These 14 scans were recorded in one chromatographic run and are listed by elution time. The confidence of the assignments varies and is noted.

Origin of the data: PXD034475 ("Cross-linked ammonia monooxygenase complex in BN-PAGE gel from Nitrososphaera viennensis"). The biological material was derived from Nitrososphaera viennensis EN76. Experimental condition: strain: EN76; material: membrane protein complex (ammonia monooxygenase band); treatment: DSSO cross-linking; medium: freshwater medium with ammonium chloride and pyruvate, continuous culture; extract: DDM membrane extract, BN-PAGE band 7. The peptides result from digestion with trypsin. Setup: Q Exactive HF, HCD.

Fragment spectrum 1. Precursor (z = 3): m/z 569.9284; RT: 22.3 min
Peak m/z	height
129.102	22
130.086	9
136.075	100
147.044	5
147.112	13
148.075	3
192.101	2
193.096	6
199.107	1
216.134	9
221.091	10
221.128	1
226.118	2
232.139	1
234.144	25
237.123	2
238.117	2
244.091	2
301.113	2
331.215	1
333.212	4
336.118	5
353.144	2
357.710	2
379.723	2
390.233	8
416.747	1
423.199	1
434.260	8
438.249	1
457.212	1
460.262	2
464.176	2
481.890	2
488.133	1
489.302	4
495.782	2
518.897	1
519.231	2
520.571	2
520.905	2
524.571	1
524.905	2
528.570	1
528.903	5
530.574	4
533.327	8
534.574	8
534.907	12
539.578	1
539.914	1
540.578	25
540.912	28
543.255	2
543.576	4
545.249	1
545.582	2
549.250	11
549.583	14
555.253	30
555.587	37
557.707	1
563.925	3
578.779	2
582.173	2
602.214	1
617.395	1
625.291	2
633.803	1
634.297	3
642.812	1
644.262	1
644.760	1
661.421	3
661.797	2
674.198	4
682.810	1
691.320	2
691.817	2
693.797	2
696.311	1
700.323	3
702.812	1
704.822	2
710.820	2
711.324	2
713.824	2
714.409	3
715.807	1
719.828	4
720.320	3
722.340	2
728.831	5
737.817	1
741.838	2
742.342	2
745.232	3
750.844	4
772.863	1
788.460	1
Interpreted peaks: 147.112 y1 +K; 234.144 y2 +S; 333.212 y3 +V; 434.260 y4 +T; 533.327 y5 +V; 661.421 y6 +K; 331.215 y6^2+; 416.747 y8^2+ +GN; 460.262 y9^2+ +S; 495.782 y10^2+ +A; 722.340 y14^2+; 481.890 y14^3+; 772.863 y15^2+ +T; 737.817 b14^2+; 129.102 y1-H2O; 130.086 y1-NH3; 216.134 y2-H2O; 379.723 y7-NH3^2+; 713.824 y14-NH3^2+; 237.123 a2; 563.925 precursor-H2O^3+; 136.075 imm(Y)
Top candidate: YTDQADASGNKVTVSK plus an aluminium ion in place of three protons (+23.958 Da), site not determined (90%)
Taxon: Nitrososphaera viennensis

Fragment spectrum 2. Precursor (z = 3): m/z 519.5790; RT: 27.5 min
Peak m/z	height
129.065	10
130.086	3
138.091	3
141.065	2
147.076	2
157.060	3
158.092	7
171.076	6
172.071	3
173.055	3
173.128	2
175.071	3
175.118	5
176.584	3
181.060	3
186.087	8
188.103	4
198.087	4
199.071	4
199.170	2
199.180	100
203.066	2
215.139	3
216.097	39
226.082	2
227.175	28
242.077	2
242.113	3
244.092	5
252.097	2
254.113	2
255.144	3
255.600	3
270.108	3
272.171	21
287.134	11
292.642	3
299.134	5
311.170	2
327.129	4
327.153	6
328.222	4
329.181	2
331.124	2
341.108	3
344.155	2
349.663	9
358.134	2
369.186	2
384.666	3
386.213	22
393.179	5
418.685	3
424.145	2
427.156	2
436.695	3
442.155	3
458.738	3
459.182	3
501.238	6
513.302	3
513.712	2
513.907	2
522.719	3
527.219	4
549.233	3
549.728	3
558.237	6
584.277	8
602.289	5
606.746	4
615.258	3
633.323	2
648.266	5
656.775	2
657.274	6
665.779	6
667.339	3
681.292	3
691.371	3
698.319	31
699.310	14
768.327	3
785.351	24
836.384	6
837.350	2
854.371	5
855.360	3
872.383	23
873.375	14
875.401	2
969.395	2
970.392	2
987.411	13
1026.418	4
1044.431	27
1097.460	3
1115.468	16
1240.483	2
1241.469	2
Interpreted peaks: 175.118 y1 +R; 272.171 y2 +P; 386.213 y3 +N; 501.238 y4 +D; 584.277 y5 +T[Dehydrated]; 292.642 y5^2+; 698.319 y6 +N; 349.663 y6^2+; 785.351 y7 +S; 393.179 y7^2+; 872.383 y8 +S; 436.695 y8^2+; 987.411 y9 +D; 1044.431 y10 +G; 522.719 y10^2+; 1115.468 y11 +A; 558.237 y11^2+; 615.258 y12^2+ +N; 665.779 y13^2+ +T; 227.175 b2 +LI; 328.222 b3 +T; 513.302 b5 +NA; 158.092 y1-NH3; 255.144 y2-NH3; 369.186 y3-NH3; 681.292 y6-NH3; 768.327 y7-NH3; 384.666 y7-NH3^2+; 854.371 y8-H2O; 855.360 y8-NH3; 969.395 y9-H2O; 1026.418 y10-H2O; 513.712 y10-H2O^2+; 1097.460 y11-H2O; 549.233 y11-H2O^2+; 549.728 y11-NH3^2+; 606.746 y12-NH3^2+; 656.775 y13-H2O^2+; 657.274 y13-NH3^2+; 667.339 b7-H2O; 199.180 a2; 513.907 precursor-NH3^3+; 129.065 internal AG; 147.076 internal SS-CO; 157.060 internal SS-H2O; 171.076 internal T[Dehydrated]D-CO; 173.055 internal GD; 175.071 internal SS; 181.060 internal T[Dehydrated]D-H2O; 186.087 internal NA; 188.103 internal TN-CO; 198.087 internal NT[Dehydrated]; 199.071 internal T[Dehydrated]D; 203.066 internal DS; 215.139 internal IT; 216.097 internal TN; 244.092 internal AGD; 287.134 internal TNA; 311.170 internal ITN-H2O; 327.129 internal DNP; 329.181 internal ITN; 331.124 internal AGDS; 344.155 internal TNAG; 358.134 internal NAGD; 427.156 internal NT[Dehydrated]DN; 970.392 y9-H2O 13C
Top candidate: LITNAGDSSNT[Dehydrated]DNPR (85%)
Theoretical neutral mass: 1555.7227 Da; Precursor error: -4.8 ppm; Intensity explained: 82%; Taxon: Nitrososphaera viennensis

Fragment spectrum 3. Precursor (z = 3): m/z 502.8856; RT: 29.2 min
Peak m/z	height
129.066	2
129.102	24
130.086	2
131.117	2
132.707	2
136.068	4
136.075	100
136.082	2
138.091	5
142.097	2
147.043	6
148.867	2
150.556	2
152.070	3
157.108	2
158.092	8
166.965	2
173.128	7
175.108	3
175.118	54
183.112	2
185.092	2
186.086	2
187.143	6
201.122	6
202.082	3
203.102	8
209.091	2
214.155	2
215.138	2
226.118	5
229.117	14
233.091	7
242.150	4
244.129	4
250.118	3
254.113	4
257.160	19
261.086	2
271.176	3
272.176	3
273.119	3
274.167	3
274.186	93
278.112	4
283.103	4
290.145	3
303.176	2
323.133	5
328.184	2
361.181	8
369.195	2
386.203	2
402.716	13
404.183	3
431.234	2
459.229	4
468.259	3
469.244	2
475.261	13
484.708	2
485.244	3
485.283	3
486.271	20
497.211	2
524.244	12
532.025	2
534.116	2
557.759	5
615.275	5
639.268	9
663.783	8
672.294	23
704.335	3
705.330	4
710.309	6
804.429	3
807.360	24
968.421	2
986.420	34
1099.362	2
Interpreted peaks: no ion series assigned
Top candidate: unassigned

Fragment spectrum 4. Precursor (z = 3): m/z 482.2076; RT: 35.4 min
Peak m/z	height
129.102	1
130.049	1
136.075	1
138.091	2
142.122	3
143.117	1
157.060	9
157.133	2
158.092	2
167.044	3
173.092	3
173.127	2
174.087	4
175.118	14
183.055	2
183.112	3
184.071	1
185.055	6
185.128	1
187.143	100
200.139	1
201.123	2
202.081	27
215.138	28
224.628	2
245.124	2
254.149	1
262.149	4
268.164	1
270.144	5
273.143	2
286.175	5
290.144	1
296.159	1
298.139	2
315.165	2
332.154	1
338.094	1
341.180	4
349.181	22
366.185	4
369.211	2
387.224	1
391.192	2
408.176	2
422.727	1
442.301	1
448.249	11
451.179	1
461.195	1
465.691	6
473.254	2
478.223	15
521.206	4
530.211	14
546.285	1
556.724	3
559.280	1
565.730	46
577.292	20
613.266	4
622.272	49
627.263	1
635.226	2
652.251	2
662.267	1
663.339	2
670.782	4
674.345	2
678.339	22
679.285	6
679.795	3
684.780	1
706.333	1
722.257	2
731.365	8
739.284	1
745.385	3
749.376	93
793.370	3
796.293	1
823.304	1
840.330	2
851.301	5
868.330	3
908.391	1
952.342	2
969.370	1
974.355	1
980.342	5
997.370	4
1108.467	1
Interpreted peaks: 175.118 y1 +R; 262.149 y2 +S; 349.181 y3 +S; 448.249 y4 +V; 224.628 y4^2+; 577.292 y5 +E; 706.333 y6 +E; 793.370 y7 +S; 465.691 y8^2+ +D[Cation:Na]; 530.211 y9^2+ +E; 565.730 y10^2+ +A; 622.272 y11^2+ +L; 202.081 b2 +SN; 315.165 b3 +L; 652.251 b6 +AED[Cation:Na]; 739.284 b7 +S; 868.330 b8 +E; 997.370 b9 +E; 158.092 y1-NH3; 245.124 y2-NH3; 332.154 y3-NH3; 559.280 y5-H2O; 521.206 y9-H2O^2+; 556.724 y10-H2O^2+; 613.266 y11-H2O^2+; 670.782 y12-NH3^2+; 184.071 b2-H2O; 185.055 b2-NH3; 298.139 b3-NH3; 635.226 b6-NH3; 722.257 b7-NH3; 851.301 b8-NH3; 980.342 b9-NH3; 174.087 a2; 840.330 a8; 969.370 a9; 157.133 internal LA-CO; 185.128 internal LA; 338.094 internal AED[Cation:Na]; 451.179 internal LAED[Cation:Na]
Top candidate: SNLAEDSEEVSSR, carrying a sodium ion in place of a proton (+21.982 Da) at an undetermined site (90%)
Taxon: Nitrososphaera viennensis

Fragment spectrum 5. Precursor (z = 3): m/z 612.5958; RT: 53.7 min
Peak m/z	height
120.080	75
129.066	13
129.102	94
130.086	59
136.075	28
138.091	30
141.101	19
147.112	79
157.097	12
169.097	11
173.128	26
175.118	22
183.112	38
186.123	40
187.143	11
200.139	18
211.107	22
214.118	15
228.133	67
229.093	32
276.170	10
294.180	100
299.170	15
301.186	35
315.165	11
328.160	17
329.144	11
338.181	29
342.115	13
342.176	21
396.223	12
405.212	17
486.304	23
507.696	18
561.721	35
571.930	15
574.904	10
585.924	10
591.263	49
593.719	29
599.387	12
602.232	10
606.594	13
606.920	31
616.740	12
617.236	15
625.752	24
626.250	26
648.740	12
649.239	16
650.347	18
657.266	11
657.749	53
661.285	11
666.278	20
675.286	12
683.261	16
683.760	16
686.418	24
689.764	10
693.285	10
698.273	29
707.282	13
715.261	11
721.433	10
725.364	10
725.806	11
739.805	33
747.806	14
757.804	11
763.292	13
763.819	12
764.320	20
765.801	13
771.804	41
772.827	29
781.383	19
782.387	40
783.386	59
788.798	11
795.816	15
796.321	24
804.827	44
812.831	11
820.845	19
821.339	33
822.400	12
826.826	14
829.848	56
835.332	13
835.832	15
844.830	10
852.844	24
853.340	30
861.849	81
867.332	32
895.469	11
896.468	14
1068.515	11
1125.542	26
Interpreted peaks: 147.112 y1 +K; 294.180 y2 +F; 650.347 y5 +QVE; 822.400 y7 +GD; 648.740 y11^2+; 698.273 y12^2+ +V; 747.806 y13^2+ +V; 804.827 y14^2+ +N; 861.849 y15^2+ +N; 574.904 y15^3+; 228.133 b2 +IN; 342.176 b3 +N; 129.102 y1-H2O; 130.086 y1-NH3; 276.170 y2-H2O; 405.212 y3-H2O; 616.740 y11-CH4SO^2+; 666.278 y12-CH4SO^2+; 689.764 y12-NH3^2+; 772.827 y14-CH4SO^2+; 795.816 y14-H2O^2+; 796.321 y14-NH3^2+; 829.848 y15-CH4SO^2+; 852.844 y15-H2O^2+; 853.340 y15-NH3^2+; 211.107 b2-NH3; 200.139 a2; 591.263 precursor-CH4SO^3+; 606.594 precursor-H2O^3+; 606.920 precursor-NH3^3+; 328.160 internal NNV; 120.080 imm(F); 617.236 y11-CH4SO^2+ 13C; 649.239 y11^2+ 13C
Top candidate: INNVVSM[Oxidation]SDGDQVEFK + a calcium ion in place of two protons (+37.947 Da) (site open) (90%)
Taxon: Nitrososphaera viennensis

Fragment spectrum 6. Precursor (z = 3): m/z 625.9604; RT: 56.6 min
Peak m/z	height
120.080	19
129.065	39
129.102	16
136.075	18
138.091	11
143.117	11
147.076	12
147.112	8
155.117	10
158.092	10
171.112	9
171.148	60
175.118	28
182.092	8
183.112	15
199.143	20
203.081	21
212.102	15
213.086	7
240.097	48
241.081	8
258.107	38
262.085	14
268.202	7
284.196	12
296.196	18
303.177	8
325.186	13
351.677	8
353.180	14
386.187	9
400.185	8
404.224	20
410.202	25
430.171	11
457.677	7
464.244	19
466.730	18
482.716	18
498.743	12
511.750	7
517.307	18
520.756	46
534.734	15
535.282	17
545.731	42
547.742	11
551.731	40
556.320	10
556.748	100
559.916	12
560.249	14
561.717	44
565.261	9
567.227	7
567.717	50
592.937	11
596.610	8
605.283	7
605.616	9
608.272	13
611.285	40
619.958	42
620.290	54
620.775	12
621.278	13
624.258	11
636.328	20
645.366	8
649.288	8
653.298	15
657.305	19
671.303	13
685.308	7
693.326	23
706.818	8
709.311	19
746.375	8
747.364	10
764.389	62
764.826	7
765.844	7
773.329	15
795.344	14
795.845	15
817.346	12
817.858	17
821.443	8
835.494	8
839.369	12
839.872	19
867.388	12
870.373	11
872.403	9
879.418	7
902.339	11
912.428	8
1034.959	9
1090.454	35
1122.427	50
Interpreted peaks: 175.118 y1 +R; 464.244 y4 +TTS; 535.282 y5 +A; 636.328 y6 +T; 764.389 y7 +Q; 765.844 y14^2+; 839.369 y15^2+ +F; 559.916 y15^3+; 592.937 y16^3+ +V; 199.143 b2 +VV; 158.092 y1-NH3; 746.375 y7-H2O; 747.364 y7-NH3; 171.148 a2; 619.958 precursor-H2O^3+; 620.290 precursor-NH3^3+; 120.080 imm(F); 560.249 y15^3+ 13C; 839.872 y15^2+ 13C
Top candidate: VVFTVTNPTDQTATTSR + a calcium ion in place of two protons (+37.947 Da) (site open) (40%)

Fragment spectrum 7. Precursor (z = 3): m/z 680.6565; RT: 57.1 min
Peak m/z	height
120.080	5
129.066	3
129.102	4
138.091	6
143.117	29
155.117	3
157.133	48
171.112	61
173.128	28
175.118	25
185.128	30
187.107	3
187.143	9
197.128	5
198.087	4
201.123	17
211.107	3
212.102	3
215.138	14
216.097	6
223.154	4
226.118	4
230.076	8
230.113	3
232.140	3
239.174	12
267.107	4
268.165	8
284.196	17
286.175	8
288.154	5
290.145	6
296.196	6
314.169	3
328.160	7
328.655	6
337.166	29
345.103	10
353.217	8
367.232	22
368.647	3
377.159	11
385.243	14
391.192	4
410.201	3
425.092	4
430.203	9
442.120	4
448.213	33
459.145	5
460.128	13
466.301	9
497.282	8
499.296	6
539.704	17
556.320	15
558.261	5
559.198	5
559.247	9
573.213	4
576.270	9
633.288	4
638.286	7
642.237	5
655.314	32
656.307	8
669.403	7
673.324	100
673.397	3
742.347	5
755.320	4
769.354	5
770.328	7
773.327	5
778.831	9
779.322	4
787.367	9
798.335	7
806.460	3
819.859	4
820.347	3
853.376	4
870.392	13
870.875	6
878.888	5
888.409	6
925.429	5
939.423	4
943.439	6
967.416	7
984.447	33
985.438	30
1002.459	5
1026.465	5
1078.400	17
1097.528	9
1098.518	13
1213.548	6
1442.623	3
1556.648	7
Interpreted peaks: 175.118 y1 +R; 290.145 y2 +D; 391.192 y3 +T; 448.213 y4 +G; 576.270 y5 +Q; 673.324 y6 +P; 337.166 y6^2+; 787.367 y7 +N; 888.409 y8 +T; 985.438 y9 +N[Ammonia-loss]; 1098.518 y10 +L; 1213.548 y11 +D; 1556.648 y14 +NDN; 778.831 y14^2+; 878.888 y16^2+ +TV; 171.112 b2 +VA; 284.196 b3 +I; 385.243 b4 +T; 430.203 y4-H2O; 216.097 y4-NH3^2+; 558.261 y5-H2O; 559.247 y5-NH3; 655.314 y6-H2O; 328.160 y6-H2O^2+; 328.655 y6-NH3^2+; 769.354 y7-H2O; 967.416 y9-H2O; 367.232 b4-H2O; 466.301 b5-H2O; 925.429 b9-NH3; 143.117 a2; 157.133 internal AI-CO; 173.128 internal TV-CO; 185.128 internal AI; 187.143 internal IT-CO; 197.128 internal IT-H2O; 201.123 internal TV; 211.107 internal LN[Ammonia-loss]; 212.102 internal NP; 215.138 internal IT; 226.118 internal PQ; 230.076 internal ND; 268.165 internal AIT-H2O; 286.175 internal AIT; 345.103 internal DND; 459.145 internal NDND
Top candidate: VAITVNDNDLN[Ammonia-loss]TNPQGTDR (50%) or VAITVNDN[Ammonia-loss]DLNTNPQGTDR (10%) or VAITVN[Ammonia-loss]DNDLNTNPQGTDR (10%)

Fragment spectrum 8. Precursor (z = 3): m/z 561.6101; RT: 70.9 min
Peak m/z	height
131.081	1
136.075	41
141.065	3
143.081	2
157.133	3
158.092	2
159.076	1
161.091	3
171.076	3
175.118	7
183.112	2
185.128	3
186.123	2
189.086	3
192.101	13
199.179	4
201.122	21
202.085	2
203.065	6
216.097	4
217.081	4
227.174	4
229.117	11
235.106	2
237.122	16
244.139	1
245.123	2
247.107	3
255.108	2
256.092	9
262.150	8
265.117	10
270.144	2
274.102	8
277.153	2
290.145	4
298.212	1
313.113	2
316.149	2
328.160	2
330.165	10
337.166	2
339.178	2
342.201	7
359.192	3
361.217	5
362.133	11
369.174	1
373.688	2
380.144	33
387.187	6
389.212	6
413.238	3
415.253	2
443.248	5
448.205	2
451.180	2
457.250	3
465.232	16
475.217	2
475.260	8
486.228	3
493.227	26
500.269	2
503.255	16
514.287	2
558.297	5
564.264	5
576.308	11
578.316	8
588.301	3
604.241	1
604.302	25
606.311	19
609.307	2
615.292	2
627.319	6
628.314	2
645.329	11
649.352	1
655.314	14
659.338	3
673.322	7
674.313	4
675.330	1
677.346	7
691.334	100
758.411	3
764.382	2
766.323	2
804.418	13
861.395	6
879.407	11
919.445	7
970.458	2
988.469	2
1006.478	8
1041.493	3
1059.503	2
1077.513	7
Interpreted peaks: 175.118 y1 +R; 262.150 y2 +S; 361.217 y3 +V; 475.260 y4 +N; 576.308 y5 +T; 691.334 y6 +S[Formyl]; 804.418 y7 +I; 919.445 y8 +D; 1006.478 y9 +S; 1077.513 y10 +A; 265.117 b2 +YT; 380.144 b3 +D; 493.227 b4 +L; 606.311 b5 +I; 677.346 b6 +A; 764.382 b7 +S; 879.407 b8 +D; 158.092 y1-NH3; 244.139 y2-H2O; 245.123 y2-NH3; 457.250 y4-H2O; 558.297 y5-H2O; 673.322 y6-H2O; 674.313 y6-NH3; 337.166 y6-H2O^2+; 988.469 y9-H2O; 1059.503 y10-H2O; 247.107 b2-H2O; 362.133 b3-H2O; 475.217 b4-H2O; 588.301 b5-H2O; 659.338 b6-H2O; 861.395 b8-H2O; 237.122 a2; 465.232 a4; 578.316 a5; 649.352 a6; 131.081 internal AS-CO; 141.065 internal AS-H2O; 157.133 internal IA-CO; 159.076 internal AS; 185.128 internal IA; 189.086 internal TD-CO; 199.179 internal LI-CO; 201.122 internal DL-CO; 203.065 internal SD; 216.097 internal TN; 217.081 internal TD; 227.174 internal LI; 229.117 internal DL; 256.092 internal ASD-H2O; 274.102 internal ASD; 298.212 internal LIA; 316.149 internal SDI; 330.165 internal TDL; 342.201 internal DLI; 387.187 internal IASD; 413.238 internal DLIA; 443.248 internal TDLI; 136.075 imm(Y)
Top candidate: YTDLIASDIS[Formyl]TNVSR (55%) or YTDLIASDIST[Formyl]NVSR (15%) or YTDLIASDISTNVS[Formyl]R (10%)
Taxon: Nitrososphaera viennensis

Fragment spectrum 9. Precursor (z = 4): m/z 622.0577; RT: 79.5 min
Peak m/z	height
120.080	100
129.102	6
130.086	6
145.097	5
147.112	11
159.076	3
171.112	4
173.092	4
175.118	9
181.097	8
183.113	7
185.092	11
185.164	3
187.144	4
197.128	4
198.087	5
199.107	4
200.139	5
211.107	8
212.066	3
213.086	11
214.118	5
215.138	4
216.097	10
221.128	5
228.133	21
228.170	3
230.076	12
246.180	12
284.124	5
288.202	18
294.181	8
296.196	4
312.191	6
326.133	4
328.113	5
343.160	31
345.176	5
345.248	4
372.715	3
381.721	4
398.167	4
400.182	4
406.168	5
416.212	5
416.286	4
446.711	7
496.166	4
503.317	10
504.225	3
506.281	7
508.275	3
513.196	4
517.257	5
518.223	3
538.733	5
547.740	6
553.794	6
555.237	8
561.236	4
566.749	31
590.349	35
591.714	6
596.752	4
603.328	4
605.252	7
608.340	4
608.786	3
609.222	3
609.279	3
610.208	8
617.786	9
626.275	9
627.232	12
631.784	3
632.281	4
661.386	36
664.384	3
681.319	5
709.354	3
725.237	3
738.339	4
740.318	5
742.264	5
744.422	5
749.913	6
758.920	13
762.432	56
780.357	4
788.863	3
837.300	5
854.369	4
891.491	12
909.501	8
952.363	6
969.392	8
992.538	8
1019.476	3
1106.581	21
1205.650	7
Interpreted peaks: 147.112 y1 +K; 246.180 y2 +V; 345.248 y3 +V; 416.286 y4 +A; 503.317 y5 +S; 590.349 y6 +S; 661.386 y7 +A; 762.432 y8 +T; 381.721 y8^2+; 909.501 y9 +F; 992.538 y10 +T[Dehydrated]; 1106.581 y11 +N; 553.794 y11^2+; 1205.650 y12 +V; 603.328 y12^2+; 758.920 y15^2+ +PTL; 228.133 b2 +IN; 343.160 b3 +D; 555.237 b5 +PD; 626.275 b6 +A; 740.318 b7 +N; 854.369 b8 +N; 969.392 b9 +D; 129.102 y1-H2O; 130.086 y1-NH3; 228.170 y2-H2O; 744.422 y8-H2O; 372.715 y8-H2O^2+; 891.491 y9-H2O; 749.913 y15-H2O^2+; 211.107 b2-NH3; 326.133 b3-NH3; 952.363 b9-NH3; 200.139 a2; 145.097 internal TA-CO; 159.076 internal AS; 171.112 internal AV; 173.092 internal TA; 181.097 internal PT-H2O; 185.092 internal DP-CO; 187.144 internal TL-CO; 197.128 internal TL-H2O; 198.087 internal NT[Dehydrated]; 199.107 internal PT; 213.086 internal DP; 214.118 internal VN; 215.138 internal TL; 230.076 internal ND; 284.124 internal PDA; 294.181 internal PTL-H2O; 312.191 internal PTL; 328.113 internal DPD; 345.176 internal SSAV; 398.167 internal PDAN; 608.340 internal PTLVNT[Dehydrated]; 627.232 internal PDANND; 120.080 imm(F)
Top candidate: INDPDANNDPTLVNT[Dehydrated]FTASSAVVK (85%)
Theoretical neutral mass: 2484.2132 Da; Precursor error: -4.6 ppm; Intensity explained: 72%; Taxon: Nitrososphaera viennensis

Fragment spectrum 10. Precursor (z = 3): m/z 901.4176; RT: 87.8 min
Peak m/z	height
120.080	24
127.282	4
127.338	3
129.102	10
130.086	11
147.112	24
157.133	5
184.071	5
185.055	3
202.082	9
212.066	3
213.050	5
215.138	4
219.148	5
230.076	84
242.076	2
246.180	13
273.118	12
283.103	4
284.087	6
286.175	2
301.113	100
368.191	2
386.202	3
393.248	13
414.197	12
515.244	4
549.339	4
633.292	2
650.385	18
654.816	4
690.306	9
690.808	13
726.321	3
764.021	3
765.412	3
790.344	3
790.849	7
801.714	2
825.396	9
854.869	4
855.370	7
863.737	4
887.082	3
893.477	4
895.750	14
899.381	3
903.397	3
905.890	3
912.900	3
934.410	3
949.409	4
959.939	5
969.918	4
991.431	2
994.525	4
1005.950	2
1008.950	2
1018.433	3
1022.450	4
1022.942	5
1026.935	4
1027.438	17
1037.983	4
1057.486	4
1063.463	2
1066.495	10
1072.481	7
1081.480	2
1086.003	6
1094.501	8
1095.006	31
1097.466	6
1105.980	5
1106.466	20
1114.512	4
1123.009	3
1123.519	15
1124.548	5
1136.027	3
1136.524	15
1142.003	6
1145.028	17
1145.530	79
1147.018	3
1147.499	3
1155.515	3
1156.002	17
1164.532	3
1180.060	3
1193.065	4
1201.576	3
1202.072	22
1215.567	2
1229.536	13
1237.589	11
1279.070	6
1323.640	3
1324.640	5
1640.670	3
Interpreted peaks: 147.112 y1 +K; 246.180 y2 +V; 393.248 y3 +F; 549.339 y5 +GV; 650.385 y6 +T; 765.412 y7 +D; 893.477 y9 +GA; 994.525 y10 +T; 1323.640 y13 +AEE; 1094.501 y22^2+; 1145.028 y23^2+ +T; 1201.576 y24^2+ +I; 230.076 b2 +ND; 301.113 b3 +A; 414.197 b4 +I; 515.244 b5 +T; 129.102 y1-H2O; 130.086 y1-NH3; 1057.486 y21-NH3^2+; 1136.027 y23-H2O^2+; 1136.524 y23-NH3^2+; 1193.065 y24-NH3^2+; 212.066 b2-H2O; 213.050 b2-NH3; 283.103 b3-H2O; 284.087 b3-NH3; 202.082 a2; 273.118 a3; 386.202 a4; 895.750 precursor-NH3^3+; 215.138 internal IT; 286.175 internal AIT; 120.080 imm(F); 1324.640 y13 13C
Top candidate: NDAITGGGVLTINDAEETGADTGVFVK plus a calcium ion in place of two protons (+37.947 Da), site not determined (90%)
Taxon: Nitrososphaera viennensis

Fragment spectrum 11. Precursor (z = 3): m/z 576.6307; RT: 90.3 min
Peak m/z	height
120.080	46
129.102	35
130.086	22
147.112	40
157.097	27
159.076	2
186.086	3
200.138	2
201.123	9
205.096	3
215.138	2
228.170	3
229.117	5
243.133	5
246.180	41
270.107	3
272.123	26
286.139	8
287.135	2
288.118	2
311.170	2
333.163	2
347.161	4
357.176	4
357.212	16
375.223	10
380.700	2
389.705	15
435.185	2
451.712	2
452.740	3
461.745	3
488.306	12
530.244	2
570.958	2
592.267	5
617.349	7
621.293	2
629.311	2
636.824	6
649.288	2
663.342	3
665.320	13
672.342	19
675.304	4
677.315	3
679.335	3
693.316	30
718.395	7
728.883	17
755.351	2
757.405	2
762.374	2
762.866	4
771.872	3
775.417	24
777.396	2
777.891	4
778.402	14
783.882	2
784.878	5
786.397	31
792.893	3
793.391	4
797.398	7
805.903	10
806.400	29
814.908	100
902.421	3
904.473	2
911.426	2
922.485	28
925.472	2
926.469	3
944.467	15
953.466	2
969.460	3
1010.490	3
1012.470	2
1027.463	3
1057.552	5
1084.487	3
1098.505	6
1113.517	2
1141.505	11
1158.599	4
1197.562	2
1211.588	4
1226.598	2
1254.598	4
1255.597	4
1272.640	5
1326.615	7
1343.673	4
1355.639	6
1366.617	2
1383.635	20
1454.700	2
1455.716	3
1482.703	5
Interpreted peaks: no ion series assigned
Top candidate: no confident match

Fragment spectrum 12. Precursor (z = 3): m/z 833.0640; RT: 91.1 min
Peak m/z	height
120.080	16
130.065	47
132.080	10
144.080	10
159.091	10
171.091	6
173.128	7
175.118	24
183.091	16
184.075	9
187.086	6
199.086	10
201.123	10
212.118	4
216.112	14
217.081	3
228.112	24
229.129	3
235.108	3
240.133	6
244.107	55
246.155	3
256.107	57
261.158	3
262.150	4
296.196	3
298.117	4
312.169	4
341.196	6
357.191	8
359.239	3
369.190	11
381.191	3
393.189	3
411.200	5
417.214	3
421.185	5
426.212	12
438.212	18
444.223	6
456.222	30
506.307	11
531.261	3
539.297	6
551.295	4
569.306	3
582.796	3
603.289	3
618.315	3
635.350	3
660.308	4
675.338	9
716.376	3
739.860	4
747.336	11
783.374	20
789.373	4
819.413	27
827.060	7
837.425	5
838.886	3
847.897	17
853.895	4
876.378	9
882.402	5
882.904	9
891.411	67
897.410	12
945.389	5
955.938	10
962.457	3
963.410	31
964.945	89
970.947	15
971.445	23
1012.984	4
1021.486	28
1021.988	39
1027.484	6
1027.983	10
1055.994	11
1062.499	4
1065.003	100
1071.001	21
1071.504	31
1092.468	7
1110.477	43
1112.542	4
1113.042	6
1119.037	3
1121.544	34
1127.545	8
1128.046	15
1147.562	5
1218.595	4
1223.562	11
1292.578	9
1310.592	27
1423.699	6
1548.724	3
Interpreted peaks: no ion series assigned
Top candidate: none found

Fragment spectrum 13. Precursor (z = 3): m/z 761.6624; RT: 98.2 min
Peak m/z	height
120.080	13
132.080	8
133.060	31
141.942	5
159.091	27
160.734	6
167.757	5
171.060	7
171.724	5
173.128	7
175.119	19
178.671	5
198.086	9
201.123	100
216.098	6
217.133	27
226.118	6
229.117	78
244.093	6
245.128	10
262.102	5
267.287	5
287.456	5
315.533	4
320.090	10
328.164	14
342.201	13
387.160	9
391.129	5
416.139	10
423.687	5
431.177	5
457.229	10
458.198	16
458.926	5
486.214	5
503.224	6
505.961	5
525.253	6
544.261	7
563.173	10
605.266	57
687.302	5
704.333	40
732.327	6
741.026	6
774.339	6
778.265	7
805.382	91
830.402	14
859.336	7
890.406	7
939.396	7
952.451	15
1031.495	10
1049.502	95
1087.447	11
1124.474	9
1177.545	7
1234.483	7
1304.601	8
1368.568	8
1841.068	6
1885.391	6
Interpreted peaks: 175.119 y1 +R; 387.160 y3 +N[Ammonia-loss]D; 458.198 y4 +A; 605.266 y5 +F; 704.333 y6 +V; 805.382 y7 +T; 952.451 y8 +F; 1049.502 y9 +P; 525.253 y9^2+; 229.117 b2 +DI; 342.201 b3 +I; 457.229 b4 +D; 544.261 b5 +S; 1087.447 b11; 1234.483 b12 +M[Oxidation]; 687.302 y6-NH3; 1031.495 y9-H2O; 201.123 a2; 198.086 internal SQ-H2O; 216.098 internal SQ; 217.133 internal PF-CO; 244.093 internal GDA; 245.128 internal PF; 320.090 internal GDM[Oxidation]; 391.129 internal AGDM[Oxidation]; 120.080 imm(F)
Top candidate: DIIDSQGDAGDM[Oxidation]PFTVFAN[Ammonia-loss]DR (70%)

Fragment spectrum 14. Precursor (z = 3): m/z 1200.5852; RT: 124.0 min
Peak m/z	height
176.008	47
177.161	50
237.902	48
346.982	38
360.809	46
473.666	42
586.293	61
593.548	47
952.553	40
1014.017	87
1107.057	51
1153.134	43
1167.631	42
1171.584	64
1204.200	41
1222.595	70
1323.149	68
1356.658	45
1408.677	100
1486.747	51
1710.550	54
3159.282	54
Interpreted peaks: 1171.584 y10; 586.293 y10^2+; 1222.595 y22^2+
Top candidate: NDDGLLGVTASITMAN[Deamidated]GIQLQVTDPDRNVDTAQR (15%) or NDDGLLGVTASITMANGIQLQ[Deamidated]VTDPDRNVDTAQR (10%) or NDDGLLGVTASITMANGIQ[Deamidated]LQVTDPDRNVDTAQR (10%)